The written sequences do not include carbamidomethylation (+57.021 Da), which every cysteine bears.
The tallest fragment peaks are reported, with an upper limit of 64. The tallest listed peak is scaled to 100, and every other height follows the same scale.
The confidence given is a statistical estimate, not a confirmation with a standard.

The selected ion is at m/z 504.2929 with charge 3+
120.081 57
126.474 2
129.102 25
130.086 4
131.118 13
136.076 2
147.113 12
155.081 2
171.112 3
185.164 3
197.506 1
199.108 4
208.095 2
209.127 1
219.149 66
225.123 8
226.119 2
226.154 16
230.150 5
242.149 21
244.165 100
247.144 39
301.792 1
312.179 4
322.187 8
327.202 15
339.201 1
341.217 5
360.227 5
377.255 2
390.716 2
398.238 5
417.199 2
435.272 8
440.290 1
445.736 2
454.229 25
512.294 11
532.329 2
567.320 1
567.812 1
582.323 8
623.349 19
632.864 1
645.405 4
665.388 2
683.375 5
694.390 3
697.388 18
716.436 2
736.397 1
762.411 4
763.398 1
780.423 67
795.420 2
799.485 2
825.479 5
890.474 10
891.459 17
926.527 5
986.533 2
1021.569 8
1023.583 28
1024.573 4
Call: FVLQPTKPQLDPK
How sure: 99%
PTMs: none; Precursor error: +0.9 ppm; Backbone bonds with an ion: 8 of 12; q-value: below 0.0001
Peak identities:
147.113,y1
244.165,y2
697.388,y6
825.479,y7
926.527,y8
1023.583,y9
512.294,y9++
632.864,y11++
247.144,b2
360.227,b3
129.102,y1-H2O
130.086,y1-NH3
226.154,y2-H2O
582.323,y5-H2O
567.812,y10-NH3++
219.149,a2
171.112,internal PT-CO
199.108,internal PT
226.119,internal QP
230.150,internal TK
242.149,internal LQ
327.202,internal PTK
339.201,internal LQP
341.217,internal VLQ
454.229,internal PQLD
120.081,imm. F

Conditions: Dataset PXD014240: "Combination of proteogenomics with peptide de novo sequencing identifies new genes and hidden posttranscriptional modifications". Sample source (organism): Sordaria macrospora. Mycelium ground in liquid nitrogen, buffer extraction, ethanol precipitation, trypsin or GluC digestion; fractionated peptides on Ultimate 3000 nanoLC with Q Exactive HF, or unfractionated on Orbitrap Fusion Lumos for label-free quantification and PRM; PEAKS searches. Sample conditions: strain: R19027 (wild type); genotype: wild type; genome: PRJNA391581; material: mycelium; time: 7 days; medium: BMM liquid medium; method: trypsin digestion, pH 8. Digestion of the proteins employed trypsin.